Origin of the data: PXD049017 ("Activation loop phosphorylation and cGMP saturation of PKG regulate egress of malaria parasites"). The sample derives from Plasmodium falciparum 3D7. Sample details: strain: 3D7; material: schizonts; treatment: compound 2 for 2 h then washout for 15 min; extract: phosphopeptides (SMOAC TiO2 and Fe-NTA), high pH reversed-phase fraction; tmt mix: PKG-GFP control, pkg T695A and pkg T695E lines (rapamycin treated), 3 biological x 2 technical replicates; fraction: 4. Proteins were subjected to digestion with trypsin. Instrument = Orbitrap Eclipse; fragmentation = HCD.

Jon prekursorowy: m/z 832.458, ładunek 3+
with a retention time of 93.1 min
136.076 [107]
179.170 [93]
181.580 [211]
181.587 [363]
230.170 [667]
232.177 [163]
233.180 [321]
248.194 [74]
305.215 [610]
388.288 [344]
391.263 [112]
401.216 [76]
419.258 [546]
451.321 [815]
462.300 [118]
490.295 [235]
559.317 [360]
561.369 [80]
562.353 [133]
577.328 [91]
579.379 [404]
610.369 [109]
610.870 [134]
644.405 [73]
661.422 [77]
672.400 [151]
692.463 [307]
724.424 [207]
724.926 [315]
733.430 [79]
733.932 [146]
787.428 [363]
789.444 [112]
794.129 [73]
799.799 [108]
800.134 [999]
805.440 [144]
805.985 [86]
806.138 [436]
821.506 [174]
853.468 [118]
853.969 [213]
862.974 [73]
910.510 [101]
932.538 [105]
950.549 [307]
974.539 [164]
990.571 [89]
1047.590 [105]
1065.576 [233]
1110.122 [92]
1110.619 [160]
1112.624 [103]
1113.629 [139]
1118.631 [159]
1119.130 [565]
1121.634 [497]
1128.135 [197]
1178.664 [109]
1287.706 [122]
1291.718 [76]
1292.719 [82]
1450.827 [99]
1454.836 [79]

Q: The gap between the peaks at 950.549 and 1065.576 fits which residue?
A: Delta = 115.027; match: aspartate (D) (residue mass 115.027).

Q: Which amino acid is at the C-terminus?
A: K, that is, lysine.

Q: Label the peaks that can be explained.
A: [(451.321, "y1"), (305.215, "whole tag"), (419.258, "b1"), (579.379, "y2"), (787.428, "b5-H3PO4"), (559.317, "b3-H3PO4"), (724.926, "b8-H3PO4 2+ iso1"), (692.463, "y3"), (950.549, "y5"), (490.295, "b2"), (1065.576, "y6"), (853.969, "b10-H3PO4 2+ iso1"), (724.424, "b8-H3PO4 2+"), (821.506, "y4"), (672.400, "b4-H3PO4"), (610.870, "b6-H3PO4 2+ iso1"), (562.353, "y2-NH3"), (462.300, "a2"), (853.468, "b10-H3PO4 2+"), (391.263, "a1"), (1178.664, "y7"), (610.369, "b6-H3PO4 2+"), (799.799, "prec-H3PO4 3+"), (932.538, "y5-H2O"), (805.985, "y8 2+"), (561.369, "y2-H2O"), (661.422, "internal LDK[TMTpro]")]

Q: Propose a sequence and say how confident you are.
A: [TMTpro]-NAS[Phospho]LDK[TMTpro]IDEELQK[TMTpro], almost certain

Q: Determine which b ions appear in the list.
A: b1 and b2.

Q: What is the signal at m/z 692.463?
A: Ion: y3. m/z: 692.463. Corresponds to the last 3 residues (LQK), charge 1+.